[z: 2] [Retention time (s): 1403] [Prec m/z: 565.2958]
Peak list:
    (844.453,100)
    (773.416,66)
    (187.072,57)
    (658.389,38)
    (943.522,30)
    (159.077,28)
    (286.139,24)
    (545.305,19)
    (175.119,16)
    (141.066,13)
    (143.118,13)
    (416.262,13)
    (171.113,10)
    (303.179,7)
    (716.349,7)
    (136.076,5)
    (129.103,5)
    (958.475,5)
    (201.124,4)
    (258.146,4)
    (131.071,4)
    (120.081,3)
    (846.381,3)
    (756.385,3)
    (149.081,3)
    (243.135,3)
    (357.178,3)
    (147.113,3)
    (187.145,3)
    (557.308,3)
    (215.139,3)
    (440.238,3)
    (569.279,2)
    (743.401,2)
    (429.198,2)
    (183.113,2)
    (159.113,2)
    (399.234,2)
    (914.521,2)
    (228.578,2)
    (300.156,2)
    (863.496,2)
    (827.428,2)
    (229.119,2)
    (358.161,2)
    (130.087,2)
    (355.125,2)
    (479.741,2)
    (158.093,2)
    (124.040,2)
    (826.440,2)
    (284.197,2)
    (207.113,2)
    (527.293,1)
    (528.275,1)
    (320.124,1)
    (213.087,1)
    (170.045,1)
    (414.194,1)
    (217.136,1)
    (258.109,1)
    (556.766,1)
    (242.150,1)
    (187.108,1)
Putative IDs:
#1 GEVADLELQR [confident, 99%]
Modified residues: none; Elemental formula: C47H80N14O18; Monoisotopic mass: 1128.5775 Da; Share of listed intensity explained: 83%; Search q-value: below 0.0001; Precursor neutral mass: 1128.577 Da; Stretches of unproven order: G1-E2
Fragment assignments: 143.118 int. VA-28, 158.093 y1-17, 159.077 a2, 171.113 int. VA, 175.119 y1, 187.072 b2, 201.124 int. EV-28, 215.139 int. LE-28, 229.119 int. EV, 242.150 int. LQ, 243.135 int. LE, 258.146 a3, 286.139 b3, 300.156 int. EVA, 303.179 y2, 357.178 b4, 358.161 int. DLE, 399.234 y3-17, 416.262 y3, 429.198 int. ADLE, 527.293 y4-18, 528.275 y4-17, 545.305 y4, 658.389 y5, 756.385 y6-17, 773.416 y6, 826.440 y7-18, 844.453 y7, 943.522 y8

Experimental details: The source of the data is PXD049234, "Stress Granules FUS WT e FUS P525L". The origin of the sample is Homo sapiens. The sample: material: stress granule immunoprecipitate; genotype: FUS wild type; treatment: anti-GFP pull-down (GFP-G3BP1); stress: sodium arsenite 0.5 mM. Cleaved with trypsin. Instrument: Orbitrap Exploris 480 (fragmentation by HCD).